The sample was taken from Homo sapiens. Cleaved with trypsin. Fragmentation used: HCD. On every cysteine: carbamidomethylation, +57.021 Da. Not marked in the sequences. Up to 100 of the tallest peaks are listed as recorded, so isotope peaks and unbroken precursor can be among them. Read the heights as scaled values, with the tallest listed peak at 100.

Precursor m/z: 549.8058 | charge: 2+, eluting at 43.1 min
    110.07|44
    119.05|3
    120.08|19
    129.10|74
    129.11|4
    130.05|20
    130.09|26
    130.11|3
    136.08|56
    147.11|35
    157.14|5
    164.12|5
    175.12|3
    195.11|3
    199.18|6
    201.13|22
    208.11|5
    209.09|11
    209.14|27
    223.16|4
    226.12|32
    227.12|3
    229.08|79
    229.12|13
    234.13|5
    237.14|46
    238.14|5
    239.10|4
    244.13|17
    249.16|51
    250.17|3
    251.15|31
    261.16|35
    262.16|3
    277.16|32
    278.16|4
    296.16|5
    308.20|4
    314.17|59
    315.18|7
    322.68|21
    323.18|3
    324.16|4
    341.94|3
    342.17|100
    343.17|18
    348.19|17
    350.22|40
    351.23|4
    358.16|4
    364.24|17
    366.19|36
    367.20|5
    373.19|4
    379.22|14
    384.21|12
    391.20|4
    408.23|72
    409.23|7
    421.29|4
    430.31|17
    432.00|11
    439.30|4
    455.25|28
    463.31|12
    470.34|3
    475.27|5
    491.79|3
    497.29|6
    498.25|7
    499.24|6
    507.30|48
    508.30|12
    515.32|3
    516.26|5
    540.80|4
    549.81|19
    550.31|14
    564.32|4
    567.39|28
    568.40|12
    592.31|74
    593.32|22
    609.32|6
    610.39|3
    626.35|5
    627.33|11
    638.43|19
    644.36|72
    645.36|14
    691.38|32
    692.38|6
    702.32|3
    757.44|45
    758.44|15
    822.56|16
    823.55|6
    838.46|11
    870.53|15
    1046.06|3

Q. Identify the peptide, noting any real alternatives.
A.
* [Acetyl]-GELIHVFNK - 0.99

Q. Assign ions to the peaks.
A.
immonium H	110.07
immonium F	120.08
y1-18	129.10
y1-17	130.09
y1	147.11
HV-28 internal	209.14
IH-28 internal	223.16
b2	229.08
HV internal	237.14
HV internal M+1	238.14
y2-17	244.13
IH internal	251.15
y2	261.16
y2 M+1	262.16
a3	314.17
a3 M+1	315.18
y5^2	322.68
y5^2 M+1	323.18
b3-18	324.16
b3	342.17
b3 M+1	343.17
IHV internal	350.22
IHV internal M+1	351.23
LIH internal	364.24
y6^2	379.22
HVF internal	384.21
y3-17	391.20
y3	408.23
y3 M+1	409.23
b4	455.25
LIHV internal	463.31
IHVF internal	497.29
HVFN internal	498.25
y4	507.30
y4 M+1	508.30
precursor-18^2	540.80
precursor^2	549.81
precursor^2 M+1	550.31
a5	564.32
b5	592.31
b5 M+1	593.32
y5-17	627.33
y5	644.36
y5 M+1	645.36
b6	691.38
b6 M+1	692.38
y6	757.44
y6 M+1	758.44
b7	838.46
y7	870.53

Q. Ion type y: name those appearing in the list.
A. y1, y2, y3, y4, y5, y6 and y7.

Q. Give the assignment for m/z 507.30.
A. mz=507.30; ion=y4; description=the last 4 residues (VFNK), charge 1+

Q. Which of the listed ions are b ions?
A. b2, b3, b4, b5, b6 and b7.

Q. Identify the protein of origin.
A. Cytosolic 5'-nucleotidase 3A (NT5C3A, Q9H0P0), residues 244 to 252.